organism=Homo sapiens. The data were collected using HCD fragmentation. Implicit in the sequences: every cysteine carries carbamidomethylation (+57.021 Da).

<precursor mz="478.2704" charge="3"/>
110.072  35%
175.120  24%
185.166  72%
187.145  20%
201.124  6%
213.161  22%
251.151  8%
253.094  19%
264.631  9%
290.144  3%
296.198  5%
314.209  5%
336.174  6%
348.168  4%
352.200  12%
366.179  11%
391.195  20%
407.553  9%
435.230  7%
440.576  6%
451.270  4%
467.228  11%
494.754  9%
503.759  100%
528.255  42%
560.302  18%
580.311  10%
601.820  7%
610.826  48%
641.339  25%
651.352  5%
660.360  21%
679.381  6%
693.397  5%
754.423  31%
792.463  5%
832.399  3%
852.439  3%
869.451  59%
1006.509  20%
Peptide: IVTLHDLIHTDR
Conf.: very high
Mods: none | Intensity explained: 93% | Backbone bonds with an ion: 11 of 11 | Taxon: Homo sapiens | Measured neutral mass: 1431.789 Da | Residues whose order the peaks leave open: none
Fragment ions:
110.072  35% "immonium H"
175.120  24% "y1"
185.166  72% "a2"
187.145  20% "none"
201.124  6% "int VT"
213.161  22% "b2"
251.151  8% "int LH"
253.094  19% "int HD"
264.631  9% "y4(2+)"
290.144  3% "y2"
296.198  5% "b3-18"
314.209  5% "b3"
336.174  6% "none"
348.168  4% "none"
352.200  12% "int TLH"
366.179  11% "int LHD"
391.195  20% "y3"
407.553  9% "y10(3+)"
435.230  7% "y7(2+)"
440.576  6% "y11(3+)"
451.270  4% "int VTLH"
467.228  11% "int TLHD"
494.754  9% "y8-18(2+)"
503.759  100% "y8(2+)"
528.255  42% "y4"
560.302  18% "y9(2+)"
580.311  10% "none"
601.820  7% "y10-18(2+)"
610.826  48% "y10(2+)"
641.339  25% "y5"
651.352  5% "y11-18(2+)"
660.360  21% "y11(2+)"
679.381  6% "b6"
693.397  5% "none"
754.423  31% "y6"
792.463  5% "b7"
832.399  3% "none"
852.439  3% "none"
869.451  59% "y7"
1006.509  20% "y8"